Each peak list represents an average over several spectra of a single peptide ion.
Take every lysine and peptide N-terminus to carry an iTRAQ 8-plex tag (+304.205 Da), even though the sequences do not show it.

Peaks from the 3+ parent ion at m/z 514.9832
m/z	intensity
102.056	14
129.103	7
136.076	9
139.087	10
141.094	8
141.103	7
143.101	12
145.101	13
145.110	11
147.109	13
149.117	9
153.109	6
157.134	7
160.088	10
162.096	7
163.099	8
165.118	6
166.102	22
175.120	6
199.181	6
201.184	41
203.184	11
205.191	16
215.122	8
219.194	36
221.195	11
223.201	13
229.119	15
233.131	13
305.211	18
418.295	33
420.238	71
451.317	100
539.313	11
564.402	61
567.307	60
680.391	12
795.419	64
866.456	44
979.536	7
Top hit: N(deam)FIDAIIK, confident
Elemental formula: C58[13C]14H119N15[15N]2O19 | Backbone bonds with an ion: 7 of 7 | Residues whose order the peaks leave open: none
Peaks accounted for: int(ID) = 229.119 | intact tag = 305.211 | b1 = 420.238 | y1 = 451.317 | a2 = 539.313 | y2 = 564.402 | b2 = 567.307 | b3 = 680.391 | b4 = 795.419 | b5 = 866.456 | b6 = 979.536

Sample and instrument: In terms of species, the sample is from Escherichia coli. Ions fragmented via HCD.